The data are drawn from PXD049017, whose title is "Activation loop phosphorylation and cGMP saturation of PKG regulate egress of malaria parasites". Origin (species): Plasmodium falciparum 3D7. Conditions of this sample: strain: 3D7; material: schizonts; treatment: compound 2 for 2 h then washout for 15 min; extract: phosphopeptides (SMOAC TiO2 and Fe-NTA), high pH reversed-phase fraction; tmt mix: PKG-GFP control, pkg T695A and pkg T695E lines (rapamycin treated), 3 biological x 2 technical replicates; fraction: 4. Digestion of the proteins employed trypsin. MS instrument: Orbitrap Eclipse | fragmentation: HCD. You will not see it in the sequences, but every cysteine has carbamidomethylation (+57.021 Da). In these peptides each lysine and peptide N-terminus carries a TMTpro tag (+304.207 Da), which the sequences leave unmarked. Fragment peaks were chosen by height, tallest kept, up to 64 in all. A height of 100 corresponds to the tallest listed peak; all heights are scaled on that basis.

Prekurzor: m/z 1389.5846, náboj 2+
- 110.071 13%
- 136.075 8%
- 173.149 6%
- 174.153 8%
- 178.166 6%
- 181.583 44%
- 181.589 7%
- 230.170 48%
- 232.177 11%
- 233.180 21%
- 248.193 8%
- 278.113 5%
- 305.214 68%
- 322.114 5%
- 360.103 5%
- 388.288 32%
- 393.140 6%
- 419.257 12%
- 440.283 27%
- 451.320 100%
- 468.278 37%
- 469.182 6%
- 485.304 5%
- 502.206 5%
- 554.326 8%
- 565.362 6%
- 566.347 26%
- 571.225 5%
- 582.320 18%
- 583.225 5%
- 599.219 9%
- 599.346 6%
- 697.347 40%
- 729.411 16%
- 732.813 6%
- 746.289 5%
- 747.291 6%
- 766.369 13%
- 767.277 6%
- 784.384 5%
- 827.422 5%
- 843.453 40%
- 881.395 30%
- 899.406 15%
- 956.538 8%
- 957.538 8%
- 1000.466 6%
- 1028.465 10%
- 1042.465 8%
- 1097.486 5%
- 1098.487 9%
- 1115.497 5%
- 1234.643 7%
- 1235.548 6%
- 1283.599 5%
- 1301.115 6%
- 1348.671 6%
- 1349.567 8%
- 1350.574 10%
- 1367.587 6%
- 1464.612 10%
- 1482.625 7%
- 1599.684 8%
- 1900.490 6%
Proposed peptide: YNDSDFS[Phospho]HDNY[Phospho]INYDK, probability 90%; alternatively YNDS[Phospho]DFSHDNY[Phospho]INYDK, probability 5%
Theoretical neutral mass: 2777.1545 Da
Error: +0.1 ppm
Explained intensity: 56%
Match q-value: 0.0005
Source protein: Uncharacterized protein (PF3D7_1121100, Q8IIF6)
Residues: 551-566
Observed mass: 2777.155 Da
Interpreted peaks (top candidate):
- 110.071 13% imm. H
- 136.075 8% imm. Y
- 173.149 6% unassigned
- 174.153 8% unassigned
- 178.166 6% unassigned
- 181.583 44% unassigned
- 181.589 7% unassigned
- 230.170 48% unassigned
- 232.177 11% unassigned
- 233.180 21% unassigned
- 248.193 8% unassigned
- 278.113 5% internal-NY
- 305.214 68% cleaved tag
- 322.114 5% unassigned
- 360.103 5% unassigned
- 388.288 32% unassigned
- 393.140 6% internal-NYD
- 419.257 12% unassigned
- 440.283 27% a1
- 451.320 100% y1
- 468.278 37% b1
- 469.182 6% unassigned
- 485.304 5% unassigned
- 502.206 5% unassigned
- 554.326 8% a2
- 565.362 6% unassigned
- 566.347 26% y2
- 571.225 5% unassigned
- 582.320 18% b2
- 583.225 5% unassigned
- 599.219 9% unassigned
- 599.346 6% unassigned
- 697.347 40% b3
- 729.411 16% y3
- 732.813 6% unassigned
- 746.289 5% unassigned
- 747.291 6% unassigned
- 766.369 13% b4-H2O
- 767.277 6% unassigned
- 784.384 5% b4
- 827.422 5% unassigned
- 843.453 40% y4
- 881.395 30% b5-H2O
- 899.406 15% b5
- 956.538 8% y5
- 957.538 8% y5 M+1
- 1000.466 6% unassigned
- 1028.465 10% b6-H2O
- 1042.465 8% unassigned
- 1097.486 5% unassigned
- 1098.487 9% unassigned
- 1115.497 5% b7-H3PO4
- 1234.643 7% unassigned
- 1235.548 6% unassigned
- 1283.599 5% unassigned
- 1301.115 6% unassigned
- 1348.671 6% unassigned
- 1349.567 8% unassigned
- 1350.574 10% unassigned
- 1367.587 6% b9-H3PO4
- 1464.612 10% unassigned
- 1482.625 7% unassigned
- 1599.684 8% unassigned
- 1900.490 6% unassigned